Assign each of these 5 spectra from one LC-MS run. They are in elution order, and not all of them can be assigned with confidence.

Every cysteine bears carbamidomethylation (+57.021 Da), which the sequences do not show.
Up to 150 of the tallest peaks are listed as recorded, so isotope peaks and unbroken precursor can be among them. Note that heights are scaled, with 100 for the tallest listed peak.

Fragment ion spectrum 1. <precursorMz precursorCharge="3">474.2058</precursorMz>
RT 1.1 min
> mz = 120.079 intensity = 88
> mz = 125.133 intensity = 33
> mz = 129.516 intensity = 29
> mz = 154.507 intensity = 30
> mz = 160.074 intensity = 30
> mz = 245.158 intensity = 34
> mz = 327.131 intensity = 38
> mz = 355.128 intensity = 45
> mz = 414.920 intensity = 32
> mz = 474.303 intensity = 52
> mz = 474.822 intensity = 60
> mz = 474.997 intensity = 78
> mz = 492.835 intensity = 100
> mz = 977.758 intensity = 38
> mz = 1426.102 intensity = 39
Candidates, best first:
#1 YYSDDWATNASK (possible)
Fragment annotation: 327.13 -> b2

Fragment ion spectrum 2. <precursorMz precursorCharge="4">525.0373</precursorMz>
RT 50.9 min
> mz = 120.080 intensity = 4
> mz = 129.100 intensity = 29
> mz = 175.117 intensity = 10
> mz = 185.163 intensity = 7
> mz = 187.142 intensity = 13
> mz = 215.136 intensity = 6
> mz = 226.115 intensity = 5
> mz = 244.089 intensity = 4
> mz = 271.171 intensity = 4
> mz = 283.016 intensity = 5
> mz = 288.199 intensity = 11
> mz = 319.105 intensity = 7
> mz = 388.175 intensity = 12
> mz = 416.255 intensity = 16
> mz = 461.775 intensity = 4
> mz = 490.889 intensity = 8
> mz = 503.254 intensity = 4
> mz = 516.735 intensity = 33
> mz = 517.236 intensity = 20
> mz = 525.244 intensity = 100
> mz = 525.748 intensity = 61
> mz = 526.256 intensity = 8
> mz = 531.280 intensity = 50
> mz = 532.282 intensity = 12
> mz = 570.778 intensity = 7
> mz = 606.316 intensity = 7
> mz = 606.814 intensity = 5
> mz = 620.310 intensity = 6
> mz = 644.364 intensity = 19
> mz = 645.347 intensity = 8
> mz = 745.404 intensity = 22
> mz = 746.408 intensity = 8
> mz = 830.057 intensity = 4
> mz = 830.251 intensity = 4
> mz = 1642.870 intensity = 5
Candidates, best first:
#1 GSKDPQQDKVGVITIDQLR (probable)
Formula: C89H153N27O31
Fragment annotation: 175.12 -> y1, 187.14 -> int IT-CO, 215.14 -> int IT, 226.12 -> int PQ, 244.09 -> int QD, 271.17 -> y2-NH3, 288.20 -> y2, 388.18 -> b4, 416.26 -> y3, 531.28 -> y4, 532.28 -> y4 isotope, 570.78 -> b11++, 620.31 -> b12++, 644.36 -> y5, 745.40 -> y6, 746.41 -> y6 isotope

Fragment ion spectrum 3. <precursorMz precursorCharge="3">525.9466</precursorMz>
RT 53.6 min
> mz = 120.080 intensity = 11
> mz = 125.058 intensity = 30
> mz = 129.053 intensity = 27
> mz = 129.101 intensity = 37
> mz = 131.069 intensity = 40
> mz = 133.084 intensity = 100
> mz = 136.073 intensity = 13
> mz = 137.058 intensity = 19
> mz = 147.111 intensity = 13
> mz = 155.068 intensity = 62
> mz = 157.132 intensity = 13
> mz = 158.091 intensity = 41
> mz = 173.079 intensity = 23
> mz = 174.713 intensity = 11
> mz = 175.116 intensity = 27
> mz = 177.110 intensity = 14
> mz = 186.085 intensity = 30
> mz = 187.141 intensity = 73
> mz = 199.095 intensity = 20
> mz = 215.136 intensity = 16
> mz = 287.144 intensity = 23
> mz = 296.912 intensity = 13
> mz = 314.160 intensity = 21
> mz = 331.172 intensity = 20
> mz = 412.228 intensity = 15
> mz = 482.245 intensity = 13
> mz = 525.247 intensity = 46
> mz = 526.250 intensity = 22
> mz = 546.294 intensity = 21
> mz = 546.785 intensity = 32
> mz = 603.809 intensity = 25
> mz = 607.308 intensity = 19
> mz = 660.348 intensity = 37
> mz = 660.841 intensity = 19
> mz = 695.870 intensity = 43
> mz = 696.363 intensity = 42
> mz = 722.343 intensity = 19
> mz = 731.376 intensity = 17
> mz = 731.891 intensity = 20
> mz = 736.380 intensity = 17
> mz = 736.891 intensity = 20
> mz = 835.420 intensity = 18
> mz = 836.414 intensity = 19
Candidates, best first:
#1 NAALDKLENEFRR (confident)
Formula: C67H110N22O22
Fragment annotation: 120.08 -> imm(F), 158.09 -> a2, 175.12 -> y1, 186.09 -> b2, 482.25 -> y7++, 546.29 -> y8++, 603.81 -> y9++, 660.35 -> y10++, 695.87 -> y11++, 731.38 -> y12++

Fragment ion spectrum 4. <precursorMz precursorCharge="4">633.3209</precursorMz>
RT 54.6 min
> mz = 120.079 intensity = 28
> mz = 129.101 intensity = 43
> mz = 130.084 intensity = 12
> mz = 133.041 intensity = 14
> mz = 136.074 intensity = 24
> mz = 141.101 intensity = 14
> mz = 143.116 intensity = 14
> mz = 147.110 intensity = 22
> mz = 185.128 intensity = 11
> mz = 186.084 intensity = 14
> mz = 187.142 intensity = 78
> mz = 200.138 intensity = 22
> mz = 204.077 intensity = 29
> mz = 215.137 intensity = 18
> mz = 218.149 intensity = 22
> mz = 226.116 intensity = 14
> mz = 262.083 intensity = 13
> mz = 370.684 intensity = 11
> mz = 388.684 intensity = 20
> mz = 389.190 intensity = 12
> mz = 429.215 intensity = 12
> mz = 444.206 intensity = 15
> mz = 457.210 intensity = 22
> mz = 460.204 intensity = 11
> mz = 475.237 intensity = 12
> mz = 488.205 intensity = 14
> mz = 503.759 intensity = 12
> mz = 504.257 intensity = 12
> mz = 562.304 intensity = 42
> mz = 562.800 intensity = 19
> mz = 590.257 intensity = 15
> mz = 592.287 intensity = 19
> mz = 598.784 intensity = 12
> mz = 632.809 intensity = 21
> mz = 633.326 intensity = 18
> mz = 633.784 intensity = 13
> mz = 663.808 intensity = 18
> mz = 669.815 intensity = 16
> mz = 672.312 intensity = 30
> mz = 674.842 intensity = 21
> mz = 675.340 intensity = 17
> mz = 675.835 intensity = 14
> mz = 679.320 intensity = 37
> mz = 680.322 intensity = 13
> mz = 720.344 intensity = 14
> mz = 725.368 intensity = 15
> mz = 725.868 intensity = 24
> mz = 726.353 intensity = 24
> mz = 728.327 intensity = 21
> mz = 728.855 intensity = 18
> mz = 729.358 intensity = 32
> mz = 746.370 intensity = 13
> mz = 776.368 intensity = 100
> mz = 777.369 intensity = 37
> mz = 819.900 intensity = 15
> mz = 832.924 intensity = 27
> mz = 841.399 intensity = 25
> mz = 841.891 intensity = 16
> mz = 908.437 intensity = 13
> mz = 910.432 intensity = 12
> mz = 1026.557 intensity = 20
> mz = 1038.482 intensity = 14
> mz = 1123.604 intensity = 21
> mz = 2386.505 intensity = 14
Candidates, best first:
#1 GYVHGDVKPENFLLGQPSTSQEK (probable)
Formula: C112H172N30O37
Fragment annotation: 120.08 -> imm(F), 129.10 -> y1-H2O, 130.08 -> y1-NH3, 136.07 -> imm(Y), 147.11 -> y1, 388.68 -> y7++, 389.19 -> y7++ isotope, 444.21 -> y8-NH3++, 457.21 -> b4, 488.21 -> int PENF, 590.26 -> b11-NH3++, 592.29 -> y5, 598.78 -> b11++, 663.81 -> b12-NH3++, 672.31 -> b12++, 679.32 -> y6, 680.32 -> y6 isotope, 720.34 -> b13-NH3++, 728.33 -> b7, 728.86 -> b13++, 729.36 -> b13++ isotope, 776.37 -> y7, 777.37 -> y7 isotope

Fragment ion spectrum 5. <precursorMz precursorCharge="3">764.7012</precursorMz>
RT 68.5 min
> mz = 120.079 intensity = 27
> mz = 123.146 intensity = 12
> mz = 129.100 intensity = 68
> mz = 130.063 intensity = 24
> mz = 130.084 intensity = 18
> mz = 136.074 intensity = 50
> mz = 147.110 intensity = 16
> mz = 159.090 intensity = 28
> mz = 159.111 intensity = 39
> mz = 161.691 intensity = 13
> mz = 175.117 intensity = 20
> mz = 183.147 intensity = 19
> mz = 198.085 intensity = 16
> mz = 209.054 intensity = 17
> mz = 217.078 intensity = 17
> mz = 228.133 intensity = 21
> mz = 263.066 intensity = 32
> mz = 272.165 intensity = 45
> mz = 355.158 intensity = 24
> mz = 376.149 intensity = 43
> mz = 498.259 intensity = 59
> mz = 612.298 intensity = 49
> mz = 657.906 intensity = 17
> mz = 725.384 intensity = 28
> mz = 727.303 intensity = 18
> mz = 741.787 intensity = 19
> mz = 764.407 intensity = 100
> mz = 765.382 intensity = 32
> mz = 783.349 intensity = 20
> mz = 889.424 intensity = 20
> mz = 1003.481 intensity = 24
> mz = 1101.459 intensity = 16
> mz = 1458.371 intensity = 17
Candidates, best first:
#1 M(+15.99)DLLQDKSNIDDYLNPEPR (probable)
Formula: C97H154N26O36S
Fragment annotation: 136.07 -> imm(Y), 175.12 -> y1, 263.07 -> b2, 272.17 -> y2, 376.15 -> b3, 498.26 -> y4, 612.30 -> y5, 725.38 -> y6

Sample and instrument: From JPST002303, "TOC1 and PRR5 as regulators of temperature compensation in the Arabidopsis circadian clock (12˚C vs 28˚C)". The sample is from Arabidopsis thaliana. Peptides were generated by digestion with trypsin. Data were collected with HCD fragmentation on Orbitrap Exploris 480.